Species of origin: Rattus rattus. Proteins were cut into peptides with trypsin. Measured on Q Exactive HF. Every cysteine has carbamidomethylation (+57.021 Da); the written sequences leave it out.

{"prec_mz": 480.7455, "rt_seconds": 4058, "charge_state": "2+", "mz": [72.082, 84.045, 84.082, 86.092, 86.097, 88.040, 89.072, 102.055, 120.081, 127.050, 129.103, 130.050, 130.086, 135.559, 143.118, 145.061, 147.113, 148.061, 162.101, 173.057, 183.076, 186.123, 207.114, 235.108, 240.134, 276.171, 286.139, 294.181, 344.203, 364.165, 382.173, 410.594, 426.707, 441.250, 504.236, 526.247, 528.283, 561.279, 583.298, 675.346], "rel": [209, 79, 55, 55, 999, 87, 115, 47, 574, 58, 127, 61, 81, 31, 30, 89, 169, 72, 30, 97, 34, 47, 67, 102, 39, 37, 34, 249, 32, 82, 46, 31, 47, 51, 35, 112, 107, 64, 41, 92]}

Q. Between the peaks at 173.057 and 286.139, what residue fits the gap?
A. A gap of 113.082 fits leucine or isoleucine (L/I), residue mass 113.084.

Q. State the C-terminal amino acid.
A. K, that is, lysine.

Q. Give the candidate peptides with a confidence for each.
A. {"DGLFSFFK": "very strong"}

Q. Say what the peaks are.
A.
ion	m/z
y1	147.113
y2	294.181
y3	441.250
y4	528.283
y5	675.346
b2	173.057
b3	286.139
y1-H2O	129.103
y1-NH3	130.086
y2-H2O	276.171
a1	88.040
a2	145.061
FS-CO internal	207.114
FS internal	235.108
immonium K-NH3	84.082
immonium L/I	86.097
immonium F	120.081

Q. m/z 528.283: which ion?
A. m/z 528.283 is labelled y4, which refers to the last 4 residues (SFFK), charge 1+.

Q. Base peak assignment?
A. The annotation at m/z 86.097 is immonium L/I, which stands for the immonium ion of leucine or isoleucine.